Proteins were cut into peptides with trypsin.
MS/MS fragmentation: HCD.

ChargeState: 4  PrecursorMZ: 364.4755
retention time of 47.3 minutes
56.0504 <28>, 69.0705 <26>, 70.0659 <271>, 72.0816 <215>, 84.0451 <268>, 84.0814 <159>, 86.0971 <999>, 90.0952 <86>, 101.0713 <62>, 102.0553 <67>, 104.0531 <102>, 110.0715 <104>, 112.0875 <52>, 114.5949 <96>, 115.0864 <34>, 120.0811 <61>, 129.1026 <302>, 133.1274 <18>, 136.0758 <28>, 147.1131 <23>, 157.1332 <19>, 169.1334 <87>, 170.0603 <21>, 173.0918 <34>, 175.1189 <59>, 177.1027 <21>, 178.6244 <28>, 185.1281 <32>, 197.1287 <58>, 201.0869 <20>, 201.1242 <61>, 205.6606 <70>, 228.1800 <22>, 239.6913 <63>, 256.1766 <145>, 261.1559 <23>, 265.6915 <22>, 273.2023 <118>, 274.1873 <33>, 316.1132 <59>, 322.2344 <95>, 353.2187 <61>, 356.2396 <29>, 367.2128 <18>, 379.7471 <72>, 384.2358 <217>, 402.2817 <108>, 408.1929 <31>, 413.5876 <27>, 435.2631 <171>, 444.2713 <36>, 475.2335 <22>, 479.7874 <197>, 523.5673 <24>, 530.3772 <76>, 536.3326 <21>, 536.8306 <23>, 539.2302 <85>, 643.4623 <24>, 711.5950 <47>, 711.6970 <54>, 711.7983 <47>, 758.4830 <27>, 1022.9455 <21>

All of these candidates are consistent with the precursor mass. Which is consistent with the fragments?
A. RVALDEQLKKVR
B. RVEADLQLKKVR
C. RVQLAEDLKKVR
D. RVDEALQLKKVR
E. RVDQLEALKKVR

Choice C, RVQLAEDLKKVR. Ion matches (b and y): 8 for A, 8 for B, 14 for C, 8 for D and 8 for E.

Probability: 0.99
Peak labels: 175.1189 is y1, 274.1873 is y2, 402.2817 is y3, 530.3772 is y4, 265.6915 is y4 2+, 643.4623 is y5, 322.2344 is y5 2+, 758.4830 is y6, 379.7471 is y6 2+, 444.2713 is y7 2+, 479.7874 is y8 2+, 536.3326 is y9 2+, 256.1766 is b2, 384.2358 is b3, 435.2631 is y7-H2O 2+, 120.0811 is b2-NH3 2+, 367.2128 is b3-NH3, 228.1800 is a2, 356.2396 is a3, 157.1332 is internal LA-CO, 173.0918 is internal AE-CO, 185.1281 is internal LA, 201.0869 is internal AE, 316.1132 is internal AED, 72.0816 is imm. V, 84.0451 is imm. E-H2O, 84.0814 is imm. K-NH3, 86.0971 is imm. L/I, 101.0713 is imm. Q, 102.0553 is imm. E, 112.0875 is imm. R-NH3, 536.8306 is y9 2+ isotope